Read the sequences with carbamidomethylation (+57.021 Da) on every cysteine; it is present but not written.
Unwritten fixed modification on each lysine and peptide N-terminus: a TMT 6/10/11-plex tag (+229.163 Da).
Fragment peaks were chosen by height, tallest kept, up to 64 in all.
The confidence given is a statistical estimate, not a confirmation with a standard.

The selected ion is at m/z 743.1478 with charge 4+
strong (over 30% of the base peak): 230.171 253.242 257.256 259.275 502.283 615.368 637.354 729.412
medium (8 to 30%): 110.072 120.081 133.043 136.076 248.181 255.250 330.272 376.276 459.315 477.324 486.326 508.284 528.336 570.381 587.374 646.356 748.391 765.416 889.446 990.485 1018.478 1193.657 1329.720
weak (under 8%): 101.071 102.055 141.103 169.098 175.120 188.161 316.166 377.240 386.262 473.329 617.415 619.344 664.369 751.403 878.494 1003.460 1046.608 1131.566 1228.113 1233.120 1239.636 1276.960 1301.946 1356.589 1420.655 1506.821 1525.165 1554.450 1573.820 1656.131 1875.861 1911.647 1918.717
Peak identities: [(101.07, "immonium Q"), (102.06, "immonium E"), (120.08, "immonium F"), (133.04, "immonium C(cam)"), (230.17, "tag ion"), (316.17, "int PAF"), (376.28, "y1"), (459.32, "y2-H2O"), (477.32, "y2"), (502.28, "b3"), (587.37, "a4"), (615.37, "b4"), (619.34, "y3-H2O"), (637.35, "y3"), (646.36, "int CQK"), (729.41, "b5"), (748.39, "y4-NH3"), (765.42, "y4"), (878.49, "y5"), (889.45, "b6"), (990.49, "a7"), (1018.48, "b7"), (1131.57, "b8"), (1193.66, "y8")]
Candidate sequences: {"GTNLNCELCQKPAFIQCTK": "99%"}
PTMs: only the fixed ones; Mass error: +2.7 ppm; Organism: Mytilus galloprovincialis; Order not fixed by the main ion series: G1-N3, C9-K11, P12-F14

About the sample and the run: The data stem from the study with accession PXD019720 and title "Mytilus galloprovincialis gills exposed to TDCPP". The material is from Mytilus galloprovincialis. Sample details: run type: fraction series; material: gills; mixed conditions: control, solvent control (acetone) and TDCPP 10 µg/L at 7 and 28 days; extract: high pH reversed-phase peptide fraction; fraction: fraction 7. Proteolytic enzyme: trypsin. Data were collected on LTQ Orbitrap Elite.